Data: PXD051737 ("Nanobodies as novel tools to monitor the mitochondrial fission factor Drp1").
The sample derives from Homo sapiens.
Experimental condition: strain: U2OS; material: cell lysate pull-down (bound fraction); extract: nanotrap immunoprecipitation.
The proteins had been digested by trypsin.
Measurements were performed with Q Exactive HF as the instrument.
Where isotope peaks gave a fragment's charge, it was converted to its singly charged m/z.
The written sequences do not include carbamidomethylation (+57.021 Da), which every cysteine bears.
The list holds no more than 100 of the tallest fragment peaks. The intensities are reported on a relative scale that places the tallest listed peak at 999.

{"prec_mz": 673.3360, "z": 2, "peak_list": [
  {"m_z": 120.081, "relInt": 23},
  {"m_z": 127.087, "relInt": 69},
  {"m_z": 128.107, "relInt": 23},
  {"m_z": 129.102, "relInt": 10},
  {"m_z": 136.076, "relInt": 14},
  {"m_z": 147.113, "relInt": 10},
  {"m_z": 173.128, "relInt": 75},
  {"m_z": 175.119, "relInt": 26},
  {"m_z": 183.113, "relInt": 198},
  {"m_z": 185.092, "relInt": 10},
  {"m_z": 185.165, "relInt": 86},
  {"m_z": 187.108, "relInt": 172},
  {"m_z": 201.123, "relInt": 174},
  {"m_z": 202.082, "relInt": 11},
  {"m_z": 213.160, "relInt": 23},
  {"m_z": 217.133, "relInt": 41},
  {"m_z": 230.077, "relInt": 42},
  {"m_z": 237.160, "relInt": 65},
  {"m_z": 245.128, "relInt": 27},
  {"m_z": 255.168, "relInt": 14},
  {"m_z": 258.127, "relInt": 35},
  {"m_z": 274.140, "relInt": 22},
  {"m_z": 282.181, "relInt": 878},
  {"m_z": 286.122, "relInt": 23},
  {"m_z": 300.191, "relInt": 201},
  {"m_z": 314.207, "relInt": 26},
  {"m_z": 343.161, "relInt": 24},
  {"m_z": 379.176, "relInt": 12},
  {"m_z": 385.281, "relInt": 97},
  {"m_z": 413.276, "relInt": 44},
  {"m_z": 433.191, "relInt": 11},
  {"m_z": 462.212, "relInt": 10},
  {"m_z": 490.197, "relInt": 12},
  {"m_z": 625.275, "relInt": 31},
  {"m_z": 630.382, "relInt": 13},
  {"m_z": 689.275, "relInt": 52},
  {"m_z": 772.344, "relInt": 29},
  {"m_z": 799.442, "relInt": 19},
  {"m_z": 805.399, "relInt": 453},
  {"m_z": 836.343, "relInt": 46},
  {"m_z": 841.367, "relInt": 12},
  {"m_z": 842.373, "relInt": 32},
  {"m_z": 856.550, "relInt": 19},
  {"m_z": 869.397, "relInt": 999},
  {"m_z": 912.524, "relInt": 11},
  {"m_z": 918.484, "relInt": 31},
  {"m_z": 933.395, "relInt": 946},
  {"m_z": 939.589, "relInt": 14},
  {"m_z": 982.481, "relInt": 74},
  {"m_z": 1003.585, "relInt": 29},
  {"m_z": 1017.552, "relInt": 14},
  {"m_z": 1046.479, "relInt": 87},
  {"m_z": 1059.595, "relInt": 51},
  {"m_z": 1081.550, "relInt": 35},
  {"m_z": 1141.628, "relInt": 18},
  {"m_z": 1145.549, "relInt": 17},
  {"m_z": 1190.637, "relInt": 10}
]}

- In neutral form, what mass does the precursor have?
  With 1.00728 as the proton mass, (m/z − 1.00728) × 2 = 1344.657 Da.

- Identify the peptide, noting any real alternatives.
  - VTVIPFYM(ox)GM(ox)R (99%)

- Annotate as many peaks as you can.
  - y1, 175.119
- y3, 379.176
- y5, 689.275
- y6, 836.343
- y7, 933.395
- y8, 1046.479
- y9, 1145.549
- b2, 201.123
- b3, 300.191
- b4, 413.276
- y4-CH4SO, 462.212
- y5-CH4SO, 625.275
- y6-CH4SO, 772.344
- y7-CH4SO, 869.397
- y8-CH4SO, 982.481
- y9-CH4SO, 1081.550
- b2-H2O, 183.113
- b3-H2O, 282.181
- a2, 173.128
- a4, 385.281
- VI-CO internal, 185.165
- VI internal, 213.160
- PF-CO internal, 217.133
- PF internal, 245.128
- TVI internal, 314.207
- imm(F), 120.081
- imm(Y), 136.076